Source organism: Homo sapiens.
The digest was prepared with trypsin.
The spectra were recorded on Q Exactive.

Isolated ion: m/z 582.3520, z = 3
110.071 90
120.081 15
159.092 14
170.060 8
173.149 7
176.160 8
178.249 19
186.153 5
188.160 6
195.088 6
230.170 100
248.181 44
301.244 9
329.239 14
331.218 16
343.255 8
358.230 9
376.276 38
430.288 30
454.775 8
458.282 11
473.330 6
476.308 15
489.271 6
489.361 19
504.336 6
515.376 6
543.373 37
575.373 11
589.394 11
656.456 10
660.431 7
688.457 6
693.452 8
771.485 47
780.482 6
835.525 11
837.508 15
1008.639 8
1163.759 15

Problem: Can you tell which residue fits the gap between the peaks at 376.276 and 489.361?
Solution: The spacing of 113.085 matches leucine or isoleucine (L/I), whose residue mass is 113.084.

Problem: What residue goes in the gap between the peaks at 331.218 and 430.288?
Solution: The interval measures 99.070 and matches valine (V), residue mass 99.068.

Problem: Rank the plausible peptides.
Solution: (tmt)-TVIIDHGSGFLK(tmt) 99%

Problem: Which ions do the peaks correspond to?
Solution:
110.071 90 immonium H
120.081 15 immonium F
159.092 14 ?
170.060 8 ?
173.149 7 ?
176.160 8 ?
178.249 19 ?
186.153 5 ?
188.160 6 ?
195.088 6 int(HG)
230.170 100 tag ion
248.181 44 ?
301.244 9 ?
329.239 14 ?
331.218 16 b1
343.255 8 ?
358.230 9 ?
376.276 38 y1
430.288 30 b2
454.775 8 b6 2+
458.282 11 ?
473.330 6 ?
476.308 15 ?
489.271 6 ?
489.361 19 y2
504.336 6 ?
515.376 6 a3
543.373 37 b3
575.373 11 ?
589.394 11 ?
656.456 10 b4
660.431 7 ?
688.457 6 ?
693.452 8 y4
771.485 47 b5
780.482 6 y5
835.525 11 ?
837.508 15 y6
1008.639 8 ?
1163.759 15 ?

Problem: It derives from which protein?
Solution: Actin-like protein 8 (ACTL8, Q9H568), residues 5 to 16.

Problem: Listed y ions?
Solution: y1, y2, y4, y5 and y6.